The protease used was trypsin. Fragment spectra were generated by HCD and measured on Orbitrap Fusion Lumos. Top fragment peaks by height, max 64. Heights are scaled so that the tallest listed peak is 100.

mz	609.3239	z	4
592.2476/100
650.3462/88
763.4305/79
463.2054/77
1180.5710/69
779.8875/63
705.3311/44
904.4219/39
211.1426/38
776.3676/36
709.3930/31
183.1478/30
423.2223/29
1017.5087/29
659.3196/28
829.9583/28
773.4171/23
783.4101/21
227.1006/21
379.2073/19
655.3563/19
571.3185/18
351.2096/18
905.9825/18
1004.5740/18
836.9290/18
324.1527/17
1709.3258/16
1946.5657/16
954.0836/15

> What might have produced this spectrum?
1) LPPEVNLIAVAHYLQALEC[+57.0215]QR - 99%

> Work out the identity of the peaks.
  183.1478 a2
  211.1426 b2
  227.1006 int PE
  324.1527 int PPE
  379.2073 int AVAH
  423.2223 int PPEV
  463.2054 y3
  592.2476 y4
  650.3462 b6
  659.3196 y10++
  705.3311 y5
  709.3930 b13++
  763.4305 b7
  776.3676 y6
  779.8875 y13++
  829.9583 b15++
  904.4219 y7
  1017.5087 y8
  1180.5710 y9

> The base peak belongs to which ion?
For m/z 592.2476, the assignment is y4: the last 4 residues (ECQR), charge 1+.

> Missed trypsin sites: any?
No missed sites.